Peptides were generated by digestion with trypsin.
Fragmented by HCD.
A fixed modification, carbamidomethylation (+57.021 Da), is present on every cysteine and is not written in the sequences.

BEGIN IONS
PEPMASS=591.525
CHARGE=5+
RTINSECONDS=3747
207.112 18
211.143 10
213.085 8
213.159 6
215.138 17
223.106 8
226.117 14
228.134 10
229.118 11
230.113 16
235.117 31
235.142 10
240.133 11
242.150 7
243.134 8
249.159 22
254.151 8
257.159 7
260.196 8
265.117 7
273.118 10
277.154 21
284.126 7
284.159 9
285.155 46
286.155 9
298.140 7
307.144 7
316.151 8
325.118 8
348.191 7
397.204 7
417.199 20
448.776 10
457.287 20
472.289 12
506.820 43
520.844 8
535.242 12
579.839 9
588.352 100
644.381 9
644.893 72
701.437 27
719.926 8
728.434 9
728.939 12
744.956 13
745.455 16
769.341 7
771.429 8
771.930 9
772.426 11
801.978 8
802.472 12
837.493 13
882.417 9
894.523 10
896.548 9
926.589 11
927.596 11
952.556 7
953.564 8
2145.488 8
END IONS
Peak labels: {"y6": 644.381, "y8^2": 457.287, "y9^2": 506.820, "y10^2": 588.352, "y11^2": 644.893, "y12^2": 701.437, "y13^2": 744.956, "y14^2": 801.978, "y15^2": 837.493, "y16^2": 894.523, "b3": 285.155, "y8-17": 896.548, "y8-17^2": 448.776, "y10-17^2": 579.839, "a3": 257.159, "int. VI": 213.159, "int. NI": 228.134, "int. PH": 235.117, "int. IY-28": 249.159, "int. ANS": 273.118, "int. IY": 277.154, "int. IYA": 348.191, "int. PHWN": 535.242, "y13^2 iso1": 745.455, "y14^2 iso1": 802.472}
Best hit: NGIYAPHWNINANSLLYVIRGQGKVR, fairly confident, 90%
Intensity explained: 59%; Backbone bonds with an ion: 11 of 25; Neutral mass: 2952.589 Da; Stretches of unproven order: N1-I3, Y4-I10, I19-R20, G21-R26